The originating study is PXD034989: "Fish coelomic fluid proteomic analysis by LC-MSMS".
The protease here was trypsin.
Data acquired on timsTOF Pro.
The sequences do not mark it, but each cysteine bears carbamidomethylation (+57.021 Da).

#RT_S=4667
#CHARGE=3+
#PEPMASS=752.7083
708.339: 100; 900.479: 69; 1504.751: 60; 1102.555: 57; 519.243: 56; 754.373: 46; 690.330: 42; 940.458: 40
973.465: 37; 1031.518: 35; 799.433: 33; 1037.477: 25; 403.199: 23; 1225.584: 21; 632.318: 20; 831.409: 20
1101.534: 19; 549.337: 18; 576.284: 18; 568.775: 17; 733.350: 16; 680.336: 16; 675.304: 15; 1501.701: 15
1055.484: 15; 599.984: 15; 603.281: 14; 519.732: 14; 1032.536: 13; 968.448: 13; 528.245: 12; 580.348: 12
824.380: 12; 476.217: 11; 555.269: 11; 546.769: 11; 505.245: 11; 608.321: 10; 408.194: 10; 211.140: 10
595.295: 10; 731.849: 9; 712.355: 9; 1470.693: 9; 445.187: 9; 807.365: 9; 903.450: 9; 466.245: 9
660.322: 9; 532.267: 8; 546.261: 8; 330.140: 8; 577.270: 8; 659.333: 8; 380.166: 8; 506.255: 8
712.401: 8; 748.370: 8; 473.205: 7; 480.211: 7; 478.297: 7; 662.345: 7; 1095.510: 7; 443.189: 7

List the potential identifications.
* NQHLTNPYSVAMTSYALAFK | high

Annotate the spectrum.
b3: 380.17
b7^2: 403.20
b4-NH3: 476.22
y4: 478.30
b9-H2O^2: 519.24
b9-NH3^2: 519.73
b9^2: 528.25
y5: 549.34
b10-H2O^2: 568.78
b5-H2O: 576.28
b5-NH3: 577.27
b6-H2O: 690.33
b6: 708.34
y6: 712.40
y7: 799.43
y8: 900.48
a8: 940.46
b8: 968.45
y9: 1031.52
b9-H2O: 1037.48
b9: 1055.48
y10: 1102.56
b11: 1225.58